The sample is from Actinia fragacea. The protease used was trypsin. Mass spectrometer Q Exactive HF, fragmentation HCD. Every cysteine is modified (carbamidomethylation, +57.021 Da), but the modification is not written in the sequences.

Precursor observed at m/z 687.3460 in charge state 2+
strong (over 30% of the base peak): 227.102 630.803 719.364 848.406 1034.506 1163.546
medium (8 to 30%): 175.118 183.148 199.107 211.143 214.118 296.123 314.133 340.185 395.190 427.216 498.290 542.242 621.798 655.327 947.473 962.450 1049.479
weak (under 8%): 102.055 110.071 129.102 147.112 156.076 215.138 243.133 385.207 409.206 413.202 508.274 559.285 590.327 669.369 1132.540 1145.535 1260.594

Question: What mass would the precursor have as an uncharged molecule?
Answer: 1372.677 Da. Working: subtract the proton mass 1.00728 from the m/z, then multiply by 2.

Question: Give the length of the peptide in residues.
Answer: 13 residues in total.

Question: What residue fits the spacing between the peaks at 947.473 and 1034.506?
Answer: The match is serine (S): gap 87.033, residue mass 87.032.

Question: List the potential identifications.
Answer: LPESVEPSSVSSR (almost certain, 99%)

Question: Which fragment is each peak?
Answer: {"E immonium": 102.055, "y1": 175.118, "a2": 183.148, "int(PE-CO)": 199.107, "b2": 211.143, "int(PE)": 227.102, "int(PES-H2O)": 296.123, "int(PES)": 314.133, "b3": 340.185, "b4-H2O": 409.206, "int(PESV)": 413.202, "b4": 427.216, "b5-H2O": 508.274, "int(PESVE)": 542.242, "y12-H2O(2+)": 621.798, "y12(2+)": 630.803, "b6": 655.327, "y7": 719.364, "y8": 848.406, "y9": 947.473, "y10": 1034.506, "y11-H2O": 1145.535, "y11": 1163.546, "y12": 1260.594}

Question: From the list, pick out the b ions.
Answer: b2, b3, b4 and b6.

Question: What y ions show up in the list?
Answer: y1, y7, y8, y9, y10, y11 and y12.

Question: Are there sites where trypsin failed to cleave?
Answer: There are none.

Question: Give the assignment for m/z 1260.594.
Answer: Peak m/z 1260.594 -> y12: the last 12 residues (PESVEPSSVSSR), charge 1+.